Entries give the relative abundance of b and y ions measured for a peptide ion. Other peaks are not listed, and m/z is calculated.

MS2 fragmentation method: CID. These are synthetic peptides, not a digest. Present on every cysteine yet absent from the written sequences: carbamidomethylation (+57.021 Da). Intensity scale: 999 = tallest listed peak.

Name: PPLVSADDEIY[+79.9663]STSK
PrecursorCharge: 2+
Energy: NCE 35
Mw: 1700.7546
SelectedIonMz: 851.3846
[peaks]
308.197(200) b3
335.193(70) y3
407.265(380) b4
422.225(210) y4
454.194(20) y7++
494.297(150) b5
511.708(40) y8++
565.334(110) b6
569.221(30) y9++
604.740(40) y10++
648.256(100) y11++
665.254(330) y5
680.361(509) b7
697.790(30) y12++
754.332(90) y13++
778.338(390) y6
795.388(569) b8
802.858(999) y14++
907.381(130) y7
924.431(260) b9
1022.408(569) y8
1037.515(380) b10
1137.435(320) y9
1208.472(310) y10
1280.545(260) b11
1295.504(999) y11
1367.577(20) b12
1394.572(200) y12
1507.656(110) y13
1555.656(60) b14
1604.709(40) y14

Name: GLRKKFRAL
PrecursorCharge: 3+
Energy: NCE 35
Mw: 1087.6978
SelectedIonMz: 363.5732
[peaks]
132.102(28) y1
171.113(28) b2
292.206(749) b5++
317.705(361) y5++
327.214(139) b3
359.240(28) y3
381.753(83) y6++
443.790(83) b7++
455.309(611) b4
459.803(194) y7++
479.309(194) b8++
506.309(999) y4
516.345(55) y8++
634.404(83) y5

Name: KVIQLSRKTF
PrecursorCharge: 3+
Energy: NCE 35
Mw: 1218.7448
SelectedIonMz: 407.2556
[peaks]
166.086(60) y1
267.134(40) y2
319.685(10) y5++
341.255(40) b3
376.227(10) y6++
440.256(80) y7++
469.313(60) b4
477.316(110) b8++
496.798(999) y8++
527.840(230) b9++
546.332(929) y9++
551.330(80) y4
638.362(40) y5
751.446(50) y6
825.531(20) b7
879.505(20) y7

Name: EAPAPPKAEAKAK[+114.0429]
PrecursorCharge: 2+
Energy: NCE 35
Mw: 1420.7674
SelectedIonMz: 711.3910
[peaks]
261.156(70) y1
298.140(20) b3
332.193(90) y2
369.177(20) b4
430.253(10) y7++
460.288(30) y3
478.780(40) y8++
527.306(999) y9++
531.325(90) y4
562.825(10) y10++
563.282(10) b6
581.317(10) b12++
611.351(649) y11++
646.870(180) y12++
660.367(30) y5
691.377(20) b7
731.405(60) y6
762.414(20) b8
859.500(20) y7
891.457(50) b9
956.552(70) y8
962.494(20) b10
1053.605(280) y9
1090.589(60) b11
1124.642(20) y10
1161.626(30) b12
1221.695(10) y11

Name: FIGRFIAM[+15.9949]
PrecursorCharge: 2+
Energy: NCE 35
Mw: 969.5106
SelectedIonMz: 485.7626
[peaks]
166.053(250) y1
237.090(649) y2
237.645(60) b4++
350.174(50) y3
355.686(60) y6++
403.240(20) b7++
412.228(110) y7++
621.351(40) b5
653.344(10) y5
710.365(10) y6
734.435(999) b6
805.472(549) b7
823.449(10) y7